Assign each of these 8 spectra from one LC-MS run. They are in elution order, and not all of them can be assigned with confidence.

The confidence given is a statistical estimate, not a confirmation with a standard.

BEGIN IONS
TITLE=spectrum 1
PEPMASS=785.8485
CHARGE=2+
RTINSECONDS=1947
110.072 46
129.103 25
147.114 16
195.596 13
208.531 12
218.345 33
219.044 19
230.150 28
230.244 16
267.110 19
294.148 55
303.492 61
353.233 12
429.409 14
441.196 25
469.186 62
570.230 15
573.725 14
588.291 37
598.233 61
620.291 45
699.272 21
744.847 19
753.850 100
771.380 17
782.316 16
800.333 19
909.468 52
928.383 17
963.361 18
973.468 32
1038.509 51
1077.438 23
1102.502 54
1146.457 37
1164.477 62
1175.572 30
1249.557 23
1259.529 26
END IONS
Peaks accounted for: 147.114 = y_1+ | 294.148 = y_2+ | 771.380 = y_6+ | 973.468 = y_8+ | 1102.502 = y_9+ | 620.291 = y_10++ | 219.044 = b_2+ | 469.186 = b_4+ | 598.233 = b_5+ | 699.272 = b_6+ | 800.333 = b_7+ | 1077.438 = b_9+ | 1164.477 = b_10+ | 129.103 = y_1-H2O+ | 230.150 = y_2-CH4SO+ | 909.468 = y_8-CH4SO+ | 1038.509 = y_9-CH4SO+ | 1175.572 = y_10-CH4SO+ | 588.291 = y_10-CH4SO++ | 782.316 = b_7-H2O+ | 1146.457 = b_10-H2O+ | 573.725 = b_10-H2O++ | 1259.529 = b_11-H2O+ | 441.196 = a_4+ | 753.850 = p-CH4SO++ | 267.110 = int. HE | 110.072 = Imm-H
Best match: C[+58.0055]GIHETTYNSIM[+15.9949]K - 90%

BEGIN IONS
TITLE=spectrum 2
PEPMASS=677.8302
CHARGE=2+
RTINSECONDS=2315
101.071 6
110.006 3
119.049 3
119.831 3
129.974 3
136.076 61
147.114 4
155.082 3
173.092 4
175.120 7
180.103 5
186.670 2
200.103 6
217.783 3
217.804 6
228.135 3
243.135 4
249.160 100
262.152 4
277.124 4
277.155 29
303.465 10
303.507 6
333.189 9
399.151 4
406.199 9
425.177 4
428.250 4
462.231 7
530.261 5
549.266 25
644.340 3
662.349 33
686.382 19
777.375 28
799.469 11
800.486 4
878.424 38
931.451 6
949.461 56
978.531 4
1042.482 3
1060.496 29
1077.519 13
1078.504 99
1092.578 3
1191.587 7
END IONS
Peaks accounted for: 175.120 = y_1+ | 262.152 = y_2+ | 333.189 = y_3+ | 462.231 = y_4+ | 549.266 = y_5+ | 662.349 = y_6+ | 777.375 = y_7+ | 878.424 = y_8+ | 949.461 = y_9+ | 1078.504 = y_10+ | 1191.587 = y_11+ | 277.155 = b_2+ | 406.199 = b_3+ | 644.340 = y_6-H2O+ | 931.451 = y_9-H2O+ | 1060.496 = y_10-H2O+ | 249.160 = a_2+ | 155.082 = int. AT-H2O | 173.092 = int. AT | 243.135 = int. IQ[+0.9840] | 136.076 = Imm-Y
Best match: YIQ[+0.9840]ATDLSEASR - 99%

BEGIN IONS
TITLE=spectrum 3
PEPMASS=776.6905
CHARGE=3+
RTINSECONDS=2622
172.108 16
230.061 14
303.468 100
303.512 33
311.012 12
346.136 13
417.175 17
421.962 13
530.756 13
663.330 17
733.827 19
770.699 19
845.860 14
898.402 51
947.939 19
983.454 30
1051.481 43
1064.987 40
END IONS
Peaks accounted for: 1051.481 = y_10+ | 898.402 = y_17++ | 947.939 = y_18++ | 983.454 = y_19++ | 1064.987 = y_20++ | 346.136 = b_3-NH3+ | 417.175 = b_4-NH3+ | 172.108 = a_2+
Best match: QAYAVSELAGHQTSAESWGTGR, carrying a sodium ion in place of a proton (+21.982 Da) at an undetermined site - 40%; or another sequence or form - 60%

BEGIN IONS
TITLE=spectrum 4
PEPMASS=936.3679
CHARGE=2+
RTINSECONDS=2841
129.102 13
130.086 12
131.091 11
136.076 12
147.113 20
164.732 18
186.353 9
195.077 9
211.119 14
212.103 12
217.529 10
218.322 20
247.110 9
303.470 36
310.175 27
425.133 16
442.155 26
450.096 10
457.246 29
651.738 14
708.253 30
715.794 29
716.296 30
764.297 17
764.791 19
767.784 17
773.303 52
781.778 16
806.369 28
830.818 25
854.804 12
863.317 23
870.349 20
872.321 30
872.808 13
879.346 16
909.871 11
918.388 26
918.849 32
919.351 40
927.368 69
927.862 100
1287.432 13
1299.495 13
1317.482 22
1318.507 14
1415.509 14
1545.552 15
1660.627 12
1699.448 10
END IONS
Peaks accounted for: 147.113 = y_1+ | 310.175 = y_2+ | 457.246 = y_3+ | 806.369 = y_6+ | 1317.482 = y_10+ | 715.794 = y_11++ | 773.303 = y_12++ | 1660.627 = y_13+ | 830.818 = y_13++ | 879.346 = y_14++ | 212.103 = b_2+ | 442.155 = b_4+ | 129.102 = y_1-H2O+ | 130.086 = y_1-NH3+ | 918.388 = y_7-NH3+ | 1299.495 = y_10-H2O+ | 764.297 = y_12-H2O++ | 764.791 = y_12-NH3++ | 870.349 = y_14-H2O++ | 195.077 = b_2-NH3+ | 425.133 = b_4-NH3+ | 927.368 = p-H2O++ | 927.862 = p-NH3++ | 136.076 = Imm-Y | 716.296 = y_11++ isotope
Best match: NPDDISQEEYGEFYK with a calcium ion in place of two protons (+37.947 Da); the site is not settled - 90%

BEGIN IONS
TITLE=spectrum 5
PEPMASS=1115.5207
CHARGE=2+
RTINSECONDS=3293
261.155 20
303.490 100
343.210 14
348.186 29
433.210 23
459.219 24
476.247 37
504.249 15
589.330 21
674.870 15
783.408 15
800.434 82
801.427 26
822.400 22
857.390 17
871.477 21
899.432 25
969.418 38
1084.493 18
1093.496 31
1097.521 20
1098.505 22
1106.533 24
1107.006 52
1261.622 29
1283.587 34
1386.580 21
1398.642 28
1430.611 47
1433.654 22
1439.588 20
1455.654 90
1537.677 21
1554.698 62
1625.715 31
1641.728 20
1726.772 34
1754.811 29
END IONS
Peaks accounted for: 261.155 = y_2+ | 348.186 = y_3+ | 476.247 = y_4+ | 589.330 = y_5+ | 800.434 = y_7+ | 871.477 = y_8+ | 1261.622 = y_12+ | 1398.642 = y_13+ | 1455.654 = y_14+ | 1554.698 = y_15+ | 1726.772 = y_17+ | 899.432 = y_18++ | 433.210 = b_4+ | 504.249 = b_5+ | 969.418 = b_10+ | 1430.611 = b_15+ | 1641.728 = b_17+ | 1754.811 = b_18+ | 459.219 = y_4-NH3+ | 783.408 = y_7-NH3+ | 1537.677 = y_15-NH3+ | 1106.533 = p-H2O++ | 1107.006 = p-NH3++
Best match: FGLDATAVGDEGGFAPNIQSNK with a sodium ion in place of a proton (+21.982 Da) (unlocalised) - 90%

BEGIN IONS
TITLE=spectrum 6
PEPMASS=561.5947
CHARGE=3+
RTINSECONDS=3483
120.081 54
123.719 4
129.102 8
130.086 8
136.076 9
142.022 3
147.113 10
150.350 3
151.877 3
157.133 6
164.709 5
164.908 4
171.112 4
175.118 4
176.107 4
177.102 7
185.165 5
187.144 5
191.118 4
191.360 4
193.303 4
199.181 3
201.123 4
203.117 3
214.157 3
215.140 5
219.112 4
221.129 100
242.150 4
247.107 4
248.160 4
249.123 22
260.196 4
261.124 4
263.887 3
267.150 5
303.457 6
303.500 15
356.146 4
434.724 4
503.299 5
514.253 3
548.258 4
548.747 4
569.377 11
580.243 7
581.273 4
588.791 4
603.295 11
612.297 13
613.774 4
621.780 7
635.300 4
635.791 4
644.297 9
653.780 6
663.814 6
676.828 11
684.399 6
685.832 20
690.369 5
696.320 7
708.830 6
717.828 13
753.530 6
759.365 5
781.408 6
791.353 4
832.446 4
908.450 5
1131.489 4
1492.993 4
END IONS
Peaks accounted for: 147.113 = y_1+ | 248.160 = y_2+ | 781.408 = y_7+ | 644.297 = y_11++ | 717.828 = y_12++ | 791.353 = y_13++ | 249.123 = b_2+ | 129.102 = y_1-H2O+ | 130.086 = y_1-NH3+ | 612.297 = y_11-CH4SO++ | 635.300 = y_11-H2O++ | 635.791 = y_11-NH3++ | 685.832 = y_12-CH4SO++ | 708.830 = y_12-H2O++ | 759.365 = y_13-CH4SO++ | 221.129 = a_2+ | 187.144 = int. LT-CO | 201.123 = int. IS | 215.140 = int. LT | 120.081 = Imm-F
Best match: TFFPEEISSM[+15.9949]VLTK, carrying a calcium ion in place of two protons (+37.947 Da) at an undetermined site - 40%; or another sequence or form - 60%

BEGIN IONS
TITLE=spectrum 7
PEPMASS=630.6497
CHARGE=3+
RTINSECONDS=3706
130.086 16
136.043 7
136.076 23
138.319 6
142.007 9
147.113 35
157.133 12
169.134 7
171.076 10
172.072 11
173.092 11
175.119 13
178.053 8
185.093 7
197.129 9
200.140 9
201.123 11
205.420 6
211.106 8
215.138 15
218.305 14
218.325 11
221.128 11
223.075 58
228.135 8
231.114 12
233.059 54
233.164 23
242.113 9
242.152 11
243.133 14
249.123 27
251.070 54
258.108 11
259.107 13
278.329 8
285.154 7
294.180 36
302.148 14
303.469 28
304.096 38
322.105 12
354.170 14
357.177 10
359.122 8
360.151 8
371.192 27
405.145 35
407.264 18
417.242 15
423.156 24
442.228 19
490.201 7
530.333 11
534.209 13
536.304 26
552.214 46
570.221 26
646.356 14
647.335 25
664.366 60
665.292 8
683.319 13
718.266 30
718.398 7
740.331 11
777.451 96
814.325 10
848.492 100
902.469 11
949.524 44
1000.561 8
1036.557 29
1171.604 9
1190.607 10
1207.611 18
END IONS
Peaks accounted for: 147.113 = y_1+ | 294.180 = y_2+ | 407.264 = y_3+ | 536.304 = y_4+ | 664.366 = y_5+ | 777.451 = y_6+ | 848.492 = y_7+ | 949.524 = y_8+ | 1036.557 = y_9+ | 1207.611 = y_11+ | 251.070 = b_2+ | 322.105 = b_3+ | 423.156 = b_4+ | 570.221 = b_5+ | 683.319 = b_6+ | 740.331 = b_7+ | 130.086 = y_1-NH3+ | 646.356 = y_5-H2O+ | 647.335 = y_5-NH3+ | 1190.607 = y_11-NH3+ | 233.059 = b_2-H2O+ | 304.096 = b_3-H2O+ | 405.145 = b_4-H2O+ | 552.214 = b_5-H2O+ | 665.292 = b_6-H2O+ | 136.043 = a_1+ | 223.075 = a_2+ | 172.072 = int. GN | 173.092 = int. AT | 215.138 = int. EL-CO | 221.128 = int. TF-CO | 231.114 = int. TF-H2O | 242.152 = int. IQ | 243.133 = int. EL | 249.123 = int. TF | 258.108 = int. QE | 285.154 = int. IGN | 360.151 = int. GNST | 371.192 = int. IQE | 442.228 = int. AIQE
Best match: M[+31.9898]SATFIGNSTAIQELFK - 55%; or M[+31.9898]SATFIGNSTAIQEIFK - 30%
These differ only by I and L, which have the same mass.

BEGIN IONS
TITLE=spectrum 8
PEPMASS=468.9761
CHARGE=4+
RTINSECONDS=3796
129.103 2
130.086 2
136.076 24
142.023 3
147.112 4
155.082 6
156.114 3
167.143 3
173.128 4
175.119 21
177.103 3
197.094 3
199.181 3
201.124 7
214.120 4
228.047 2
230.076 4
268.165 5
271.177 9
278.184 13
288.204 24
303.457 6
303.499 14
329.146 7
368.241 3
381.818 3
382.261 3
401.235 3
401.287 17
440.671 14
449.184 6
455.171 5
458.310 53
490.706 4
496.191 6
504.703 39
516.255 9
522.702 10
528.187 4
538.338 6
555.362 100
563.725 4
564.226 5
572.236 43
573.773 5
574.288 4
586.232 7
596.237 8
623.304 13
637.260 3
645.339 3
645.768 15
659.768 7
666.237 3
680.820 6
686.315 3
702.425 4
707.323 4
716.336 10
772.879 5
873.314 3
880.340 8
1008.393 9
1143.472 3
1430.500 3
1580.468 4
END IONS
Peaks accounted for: 175.119 = y_1+ | 288.204 = y_2+ | 401.287 = y_3+ | 458.310 = y_4+ | 555.362 = y_5+ | 278.184 = y_5++ | 702.425 = y_6+ | 573.773 = y_9++ | 623.304 = y_10++ | 680.820 = y_11++ | 716.336 = y_12++ | 772.879 = y_13++ | 214.120 = b_2+ | 329.146 = b_3+ | 880.340 = b_8+ | 1008.393 = b_9+ | 271.177 = y_2-NH3+ | 538.338 = y_5-NH3+ | 707.323 = y_12-H2O++ | 197.094 = b_2-NH3+ | 155.082 = int. PG | 230.076 = int. ND | 268.165 = int. PGL | 136.076 = Imm-Y
Best match: VNDIADVDQYFPGLLR with a calcium ion in place of two protons (+37.947 Da); the site is not settled - 90%

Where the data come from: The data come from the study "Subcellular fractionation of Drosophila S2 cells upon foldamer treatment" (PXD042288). Material from Drosophila melanogaster was analysed. Cells were separated with a subcellular protein fractionation kit with an adapted MNase step, then digested by iST with SP3. Peptides were run on nanoLC C18 with a 50-min gradient and DDA on a Q Exactive HF or Orbitrap Exploris 480. Protease: trypsin. Fragment spectra were generated by HCD and measured on Q Exactive HF.